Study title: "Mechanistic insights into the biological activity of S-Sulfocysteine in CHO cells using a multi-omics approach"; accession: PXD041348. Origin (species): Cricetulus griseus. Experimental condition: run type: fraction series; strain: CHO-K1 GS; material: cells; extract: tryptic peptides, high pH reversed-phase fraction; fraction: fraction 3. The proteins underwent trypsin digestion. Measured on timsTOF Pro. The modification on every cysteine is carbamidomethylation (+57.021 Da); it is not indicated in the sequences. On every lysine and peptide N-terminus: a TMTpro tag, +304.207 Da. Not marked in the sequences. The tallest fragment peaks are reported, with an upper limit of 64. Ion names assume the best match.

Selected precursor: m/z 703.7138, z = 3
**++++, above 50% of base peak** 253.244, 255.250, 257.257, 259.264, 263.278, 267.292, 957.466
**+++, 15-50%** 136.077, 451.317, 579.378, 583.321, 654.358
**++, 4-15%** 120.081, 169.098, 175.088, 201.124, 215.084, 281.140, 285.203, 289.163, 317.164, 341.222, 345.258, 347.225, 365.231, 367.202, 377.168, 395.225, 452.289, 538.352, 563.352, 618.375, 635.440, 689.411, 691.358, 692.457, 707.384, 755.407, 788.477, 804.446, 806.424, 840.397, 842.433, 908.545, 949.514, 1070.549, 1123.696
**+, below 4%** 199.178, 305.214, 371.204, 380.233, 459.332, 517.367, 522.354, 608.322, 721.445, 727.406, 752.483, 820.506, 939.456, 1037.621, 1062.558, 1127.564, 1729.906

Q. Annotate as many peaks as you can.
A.
imm. F: 120.081
whole tag: 305.214
y1: 451.317
y2: 579.378
b2: 583.321
b3: 654.358
y3: 692.457
b4: 755.407
b5: 842.433
y5: 908.545
b6-H2O: 939.456
b6: 957.466
b7: 1070.549

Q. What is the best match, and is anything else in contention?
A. FMATSDLMSELQK
Probability correct: 0.99
Alternative assignments: none found

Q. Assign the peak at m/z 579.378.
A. You are looking at y2 at m/z 579.378, which corresponds to the last 2 residues (QK), charge 1+.

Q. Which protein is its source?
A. Cullin-associated NEDD8-dissociated protein 2 isoform X2 (Cand2, A0A9J7K0A8), residues 24 to 36 (shared; other genes: 1).